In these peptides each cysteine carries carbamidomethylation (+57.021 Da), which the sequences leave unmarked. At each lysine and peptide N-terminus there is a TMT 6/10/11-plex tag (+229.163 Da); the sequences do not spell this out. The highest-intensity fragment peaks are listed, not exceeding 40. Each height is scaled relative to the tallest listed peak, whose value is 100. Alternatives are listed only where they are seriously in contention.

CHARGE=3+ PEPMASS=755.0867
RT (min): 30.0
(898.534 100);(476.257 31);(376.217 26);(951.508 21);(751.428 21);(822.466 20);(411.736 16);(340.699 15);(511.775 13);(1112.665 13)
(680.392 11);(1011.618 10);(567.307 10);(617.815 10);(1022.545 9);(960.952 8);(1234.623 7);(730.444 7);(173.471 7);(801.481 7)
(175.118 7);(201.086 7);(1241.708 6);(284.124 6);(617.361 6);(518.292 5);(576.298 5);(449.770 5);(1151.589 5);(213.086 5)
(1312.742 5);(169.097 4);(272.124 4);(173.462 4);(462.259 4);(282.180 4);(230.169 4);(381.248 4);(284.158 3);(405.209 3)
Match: HAELAAEAETLPALVLTER 99%
PTMs: only the fixed ones
Formula: C97[13C]4H168N25[15N]O32
Precursor error: -1.8 ppm
Intensity explained: 93%
Bonds covered: 15 of 18
Protein: Sulfate adenylyltransferase (MET3, G0S120)
Measured neutral mass: 2262.238 Da
Residues the ladder does not order: H1-E3, T17-E18
Labelled peaks: 175.118: y1 | 405.209: y3 | 518.292: y4 | 617.361: y5 | 730.444: y6 | 801.481: y7 | 898.534: y8 | 449.770: y8++ | 1011.618: y9 | 1112.665: y10 | 1241.708: y11 | 1312.742: y12 | 567.307: b3 | 284.158: b3++ | 680.392: b4 | 340.699: b4++ | 751.428: b5 | 376.217: b5++ | 822.466: b6 | 411.736: b6++ | 951.508: b7 | 476.257: b7++ | 1022.545: b8 | 511.775: b8++ | 1151.589: b9 | 576.298: b9++ | 1234.623: b10-H2O | 617.815: b10-H2O++ | 169.097: PA internal | 201.086: AE internal | 272.124: AAE internal | 282.180: LPA internal | 381.248: PALV internal | 230.169: cleaved tag

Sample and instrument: The sample derives from Thermochaetoides thermophila. Sample conditions: strain: CGMCC 3.17990; material: mycelium; medium: CCM medium; time: 3 days growth; temperature: 30, 50 and 55 °C mixed in one TMT set; fraction: 12. The sample was digested using trypsin. The peptide ions were fragmented by HCD; the mass spectrometer was Q Exactive Plus.